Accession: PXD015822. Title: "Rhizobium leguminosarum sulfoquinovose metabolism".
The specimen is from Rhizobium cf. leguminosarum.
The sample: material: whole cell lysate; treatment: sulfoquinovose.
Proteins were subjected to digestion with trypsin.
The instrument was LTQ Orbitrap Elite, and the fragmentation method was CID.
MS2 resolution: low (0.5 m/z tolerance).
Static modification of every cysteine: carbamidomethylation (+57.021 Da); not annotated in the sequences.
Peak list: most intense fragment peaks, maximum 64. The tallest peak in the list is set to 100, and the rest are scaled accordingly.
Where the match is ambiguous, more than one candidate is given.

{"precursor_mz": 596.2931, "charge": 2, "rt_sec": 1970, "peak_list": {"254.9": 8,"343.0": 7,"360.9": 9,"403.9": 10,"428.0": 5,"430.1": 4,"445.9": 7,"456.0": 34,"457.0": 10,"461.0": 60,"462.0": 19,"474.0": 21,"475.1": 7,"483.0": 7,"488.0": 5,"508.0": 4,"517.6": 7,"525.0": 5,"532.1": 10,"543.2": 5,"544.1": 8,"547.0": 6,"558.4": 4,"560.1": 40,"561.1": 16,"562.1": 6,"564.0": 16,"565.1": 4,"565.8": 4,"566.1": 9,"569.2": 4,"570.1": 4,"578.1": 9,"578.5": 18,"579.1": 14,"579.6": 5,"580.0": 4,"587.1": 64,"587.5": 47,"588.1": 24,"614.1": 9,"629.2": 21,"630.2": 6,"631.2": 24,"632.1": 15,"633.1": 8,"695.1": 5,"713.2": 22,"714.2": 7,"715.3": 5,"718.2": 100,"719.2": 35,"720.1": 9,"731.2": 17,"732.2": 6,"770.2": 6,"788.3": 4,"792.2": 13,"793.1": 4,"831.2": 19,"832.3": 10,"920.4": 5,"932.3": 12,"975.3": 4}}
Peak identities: 343.0 is b4-H2O, 360.9 is b4, 403.9 is y3, 456.0 is b5-H2O, 457.0 is b5-H2O isotope, 461.0 is y4, 462.0 is y4 isotope, 474.0 is b5, 475.1 is b5 isotope, 532.1 is y10^2+, 560.1 is y5, 587.1 is precursor-H2O^2+, 614.1 is b7-H2O or y6-NH3, 631.2 is y6, 713.2 is b8-H2O, 714.2 is b8-H2O isotope, 718.2 is y7, 719.2 is y7 isotope, 731.2 is b8, 732.2 is b8 isotope, 770.2 is b9-H2O, 788.3 is b9, 831.2 is y8, 832.3 is y8 isotope, 932.3 is y9
Plausible peptides:
#1 AGMTISAVGNDR (high, 99%)
Bond coverage: 8 of 11; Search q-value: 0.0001; Neutral mass: 1190.572 Da; Order not fixed by the main ion series: A1-G2, N10-R12